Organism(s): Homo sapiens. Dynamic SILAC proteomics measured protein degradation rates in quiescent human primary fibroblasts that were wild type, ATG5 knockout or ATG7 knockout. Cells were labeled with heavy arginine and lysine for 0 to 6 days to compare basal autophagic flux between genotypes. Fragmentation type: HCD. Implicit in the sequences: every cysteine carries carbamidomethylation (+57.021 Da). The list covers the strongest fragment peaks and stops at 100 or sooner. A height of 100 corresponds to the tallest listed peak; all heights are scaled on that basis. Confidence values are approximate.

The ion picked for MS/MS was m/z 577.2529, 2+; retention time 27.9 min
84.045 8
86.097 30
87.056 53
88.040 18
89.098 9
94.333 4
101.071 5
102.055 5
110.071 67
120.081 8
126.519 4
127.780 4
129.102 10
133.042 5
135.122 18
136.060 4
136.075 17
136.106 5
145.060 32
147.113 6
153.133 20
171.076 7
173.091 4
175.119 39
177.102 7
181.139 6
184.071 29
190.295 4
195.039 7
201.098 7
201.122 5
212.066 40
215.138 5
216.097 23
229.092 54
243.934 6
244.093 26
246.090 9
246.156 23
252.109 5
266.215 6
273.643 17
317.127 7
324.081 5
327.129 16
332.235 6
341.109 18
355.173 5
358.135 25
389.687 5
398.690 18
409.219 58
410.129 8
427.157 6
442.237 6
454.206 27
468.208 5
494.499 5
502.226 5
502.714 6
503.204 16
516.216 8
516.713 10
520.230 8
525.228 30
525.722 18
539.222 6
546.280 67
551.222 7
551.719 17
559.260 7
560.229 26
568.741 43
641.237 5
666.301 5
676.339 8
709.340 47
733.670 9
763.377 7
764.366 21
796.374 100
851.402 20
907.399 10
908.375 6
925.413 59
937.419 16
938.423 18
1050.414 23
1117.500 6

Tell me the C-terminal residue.
R, arginine.

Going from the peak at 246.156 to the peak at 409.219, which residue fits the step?
They sit 163.063 apart, and that matches tyrosine (Y) (residue mass 163.063).

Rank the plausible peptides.
NNESYHYAR - 99%

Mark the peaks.
y_1 175.119, y_2 246.156, y_3 409.219, y_4 546.280, y_4^2 273.643, y_5 709.340, y_5^2 355.173, y_6 796.374, y_6^2 398.690, y_7 925.413, y_8^2 520.230, b_2 229.092, b_3 358.135, y_6-18^2 389.687, y_7-18 907.399, y_7-18^2 454.206, b_2-17 212.066, b_3-17 341.109, b_4-18 427.157, a_1 87.056, a_2 201.098, prec-17^2 568.741, internal NE-28 216.097, internal NE 244.093, internal SYHY 551.222, imm. E-18 84.045, imm. E 102.055, imm. H 110.071, imm. Y 136.075

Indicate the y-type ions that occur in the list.
y1, y2, y3, y4, y5, y6, y7 and y8.

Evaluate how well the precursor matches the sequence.
Calc. m/z 577.2547, error -3.1 ppm.

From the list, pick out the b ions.
b2 and b3.